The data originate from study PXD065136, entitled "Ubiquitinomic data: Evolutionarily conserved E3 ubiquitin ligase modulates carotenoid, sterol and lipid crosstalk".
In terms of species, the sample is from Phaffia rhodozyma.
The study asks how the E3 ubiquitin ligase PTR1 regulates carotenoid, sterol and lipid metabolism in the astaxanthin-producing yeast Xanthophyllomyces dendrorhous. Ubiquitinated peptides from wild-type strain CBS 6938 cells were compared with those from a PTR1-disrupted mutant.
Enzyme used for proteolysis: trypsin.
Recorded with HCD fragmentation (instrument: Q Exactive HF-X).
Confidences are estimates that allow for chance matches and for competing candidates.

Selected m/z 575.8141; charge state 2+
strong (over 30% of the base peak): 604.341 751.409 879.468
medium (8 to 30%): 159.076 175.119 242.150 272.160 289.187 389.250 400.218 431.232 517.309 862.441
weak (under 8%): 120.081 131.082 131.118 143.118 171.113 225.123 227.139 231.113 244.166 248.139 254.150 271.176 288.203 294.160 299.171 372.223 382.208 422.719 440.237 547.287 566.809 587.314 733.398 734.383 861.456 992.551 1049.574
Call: TGLQFSQTLR
Conf.: 0.99
Also possible: none
Chemical formula: C50H83N15O16; Precursor error: -0.5 ppm; Explained intensity: 93%; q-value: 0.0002; Protein match: MICOS complex subunit (A0A0F7SKQ0); Taxon: Phaffia rhodozyma; Measured neutral mass: 1149.614 Da; Residues the ladder does not order: none
Fragment ions: 751.409 y6+, 879.468 y7+, 604.341 y5+, 862.441 y7-NH3+, 159.076 b2+, 272.160 b3+, 431.232 y7-H2O++, 242.150 internal LQ, 175.119 y1+, 389.250 y3+, 517.309 y4+, 400.218 b4+, 288.203 y2+, 143.118 internal GL-CO, 992.551 y8+, 861.456 y7-H2O+, 254.150 b3-H2O+, 171.113 internal GL, 299.171 internal GLQ, 1049.574 y9+, 131.082 a2+, 372.223 y3-NH3+, 733.398 y6-H2O+, 120.081 imm. F, 734.383 y6-NH3+, 294.160 y5-NH3++, 566.809 precursor-H2O++, 271.176 y2-NH3+, 382.208 b4-H2O+, 244.166 a3+, 440.237 y7++, 587.314 y5-NH3+, 547.287 b5+